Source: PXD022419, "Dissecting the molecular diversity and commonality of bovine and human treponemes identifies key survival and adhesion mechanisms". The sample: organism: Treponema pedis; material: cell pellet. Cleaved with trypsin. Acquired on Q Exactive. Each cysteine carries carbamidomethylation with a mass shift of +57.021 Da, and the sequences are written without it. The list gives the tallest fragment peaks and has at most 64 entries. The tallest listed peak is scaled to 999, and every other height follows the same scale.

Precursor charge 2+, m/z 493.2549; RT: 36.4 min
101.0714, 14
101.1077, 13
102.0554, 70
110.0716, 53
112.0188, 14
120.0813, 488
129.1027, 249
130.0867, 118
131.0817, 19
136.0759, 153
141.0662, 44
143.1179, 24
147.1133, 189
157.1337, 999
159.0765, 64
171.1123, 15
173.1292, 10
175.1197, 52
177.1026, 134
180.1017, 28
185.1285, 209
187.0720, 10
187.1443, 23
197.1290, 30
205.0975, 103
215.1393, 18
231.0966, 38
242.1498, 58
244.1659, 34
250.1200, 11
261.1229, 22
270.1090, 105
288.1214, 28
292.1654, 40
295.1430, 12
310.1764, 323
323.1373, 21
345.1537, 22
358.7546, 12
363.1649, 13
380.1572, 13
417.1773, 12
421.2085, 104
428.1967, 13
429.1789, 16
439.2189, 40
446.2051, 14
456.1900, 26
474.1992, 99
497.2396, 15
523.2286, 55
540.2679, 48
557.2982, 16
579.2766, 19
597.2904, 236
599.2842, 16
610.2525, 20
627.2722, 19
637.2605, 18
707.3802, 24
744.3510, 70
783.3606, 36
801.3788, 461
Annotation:
101.1077,K immonium
102.0554,E immonium
120.0813,F immonium
129.1027,y1-H2O
130.0867,y1-NH3
131.0817,internal-GT-CO
136.0759,Y immonium
141.0662,internal-GT-H2O
143.1179,internal-LG-CO
147.1133,y1
157.1337,a2
159.0765,internal-GT
171.1123,internal-LG
177.1026,internal-GF-CO
185.1285,b2
205.0975,internal-GF
231.0966,internal-TE
242.1498,b3
270.1090,internal-GTE-H2O
288.1214,internal-GTE
292.1654,y2-H2O
310.1764,y2
363.1649,internal-GFGT
421.2085,y3-H2O
439.2189,y3
540.2679,y4
579.2766,y5-H2O
597.2904,y5
744.3510,y6
783.3606,y7-H2O
801.3788,y7
First choice: ALGFGTEYK
Estimated confidence: very high
Other contenders: -
Mods: none; Chemical formula: C46H68N10O14; Calculated monoisotopic mass: 984.4916 Da; Precursor error: +3.6 ppm; Intensity explained: 86%; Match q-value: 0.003; Specificity: one end was not made by the enzyme; Residues whose order the peaks leave open: A1-L2